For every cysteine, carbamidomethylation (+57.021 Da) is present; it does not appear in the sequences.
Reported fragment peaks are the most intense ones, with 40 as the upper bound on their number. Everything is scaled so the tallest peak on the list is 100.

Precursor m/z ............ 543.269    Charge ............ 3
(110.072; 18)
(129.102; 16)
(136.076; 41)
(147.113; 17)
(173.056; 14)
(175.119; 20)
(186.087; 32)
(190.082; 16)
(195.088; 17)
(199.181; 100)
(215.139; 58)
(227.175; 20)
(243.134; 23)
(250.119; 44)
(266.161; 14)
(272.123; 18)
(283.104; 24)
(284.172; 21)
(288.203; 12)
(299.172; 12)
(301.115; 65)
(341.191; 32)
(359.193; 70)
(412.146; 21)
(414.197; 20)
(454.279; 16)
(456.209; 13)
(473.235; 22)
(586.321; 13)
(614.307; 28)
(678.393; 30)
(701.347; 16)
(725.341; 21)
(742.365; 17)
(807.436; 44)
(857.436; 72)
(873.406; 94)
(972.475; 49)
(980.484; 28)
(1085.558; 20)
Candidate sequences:
- IEDGQLVMQCLGHK 0.99
Modified residues: only the fixed ones | Chemical formula: C68H114N20O22S2 | Share of listed intensity explained: 44% | Bonds covered: 10 of 13 | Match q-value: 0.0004 | Source protein: Angio-associated migratory cell protein (LOC118273124, A0A2H1WXL3) | Stretches of unproven order: I1-E2, D3-Q5
Peak annotations:
(110.072; 18) (immonium H)
(129.102; 16) (y1-H2O)
(136.076; 41) (unassigned)
(147.113; 17) (y1)
(173.056; 14) (unassigned)
(175.119; 20) (unassigned)
(186.087; 32) (unassigned)
(190.082; 16) (unassigned)
(195.088; 17) (unassigned)
(199.181; 100) (unassigned)
(215.139; 58) (a2)
(227.175; 20) (unassigned)
(243.134; 23) (b2)
(250.119; 44) (unassigned)
(266.161; 14) (y2-H2O)
(272.123; 18) (unassigned)
(283.104; 24) (unassigned)
(284.172; 21) (y2)
(288.203; 12) (unassigned)
(299.172; 12) (internal-GQL)
(301.115; 65) (internal-DGQ)
(341.191; 32) (y3)
(359.193; 70) (unassigned)
(412.146; 21) (unassigned)
(414.197; 20) (internal-DGQL)
(454.279; 16) (y4)
(456.209; 13) (unassigned)
(473.235; 22) (unassigned)
(586.321; 13) (unassigned)
(614.307; 28) (y5)
(678.393; 30) (unassigned)
(701.347; 16) (unassigned)
(725.341; 21) (y6-NH3)
(742.365; 17) (y6)
(807.436; 44) (unassigned)
(857.436; 72) (unassigned)
(873.406; 94) (y7)
(972.475; 49) (y8)
(980.484; 28) (unassigned)
(1085.558; 20) (y9)

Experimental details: Species listed for the study: Spodoptera frugiperda and Trichoplusia ni. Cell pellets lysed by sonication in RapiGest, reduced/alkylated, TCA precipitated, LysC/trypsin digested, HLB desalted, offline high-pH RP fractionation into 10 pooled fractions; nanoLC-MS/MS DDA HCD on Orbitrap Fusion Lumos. Sample conditions: strain: Sf21; material: cells; extract: tryptic peptides, high pH reversed-phase prefractionated; method: MaxQuant Andromeda peak list, HCD FTMS. Digestion of the proteins employed trypsin. Processing: isotope clusters collapsed and converted to charge 1; other peaks left as measured.